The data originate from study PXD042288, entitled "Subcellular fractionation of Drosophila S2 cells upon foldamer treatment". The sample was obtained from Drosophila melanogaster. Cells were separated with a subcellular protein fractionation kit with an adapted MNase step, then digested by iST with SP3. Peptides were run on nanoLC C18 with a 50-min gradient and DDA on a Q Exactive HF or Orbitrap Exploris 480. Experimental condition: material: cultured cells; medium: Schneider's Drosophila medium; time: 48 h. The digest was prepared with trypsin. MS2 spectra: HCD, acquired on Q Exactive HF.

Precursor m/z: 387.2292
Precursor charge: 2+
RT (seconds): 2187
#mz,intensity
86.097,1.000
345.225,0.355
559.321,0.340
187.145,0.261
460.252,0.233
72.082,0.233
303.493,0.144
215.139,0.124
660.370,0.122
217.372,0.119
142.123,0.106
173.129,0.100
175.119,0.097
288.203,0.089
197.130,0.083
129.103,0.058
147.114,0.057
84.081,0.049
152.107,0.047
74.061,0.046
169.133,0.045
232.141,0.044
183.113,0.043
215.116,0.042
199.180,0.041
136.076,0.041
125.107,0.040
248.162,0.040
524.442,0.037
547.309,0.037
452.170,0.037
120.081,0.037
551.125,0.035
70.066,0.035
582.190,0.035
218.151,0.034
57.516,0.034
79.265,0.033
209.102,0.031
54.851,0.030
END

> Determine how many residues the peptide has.
7 amino acid residues.

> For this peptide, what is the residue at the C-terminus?
Arginine, symbol R.

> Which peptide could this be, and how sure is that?
LTVDIGR, 99%

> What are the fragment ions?
72.08 imm V, 74.06 imm T, 86.10 imm L/I, 175.12 y_1, 187.15 a_2, 197.13 b_2-H2O, 215.12 y_2-NH3, 215.14 b_2, 232.14 y_2, 345.23 y_3, 460.25 y_4, 559.32 y_5, 660.37 y_6

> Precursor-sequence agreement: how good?
Since the calculated m/z is 387.2294, the error works out to -0.6 ppm.

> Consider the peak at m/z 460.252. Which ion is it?
The peak at m/z 460.252 belongs to y_4, i.e. the last 4 residues (DIGR), charge 1+.

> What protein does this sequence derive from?
AT25231p (Strip, Q8IRD5), residues 585 to 591.

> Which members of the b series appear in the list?
b2.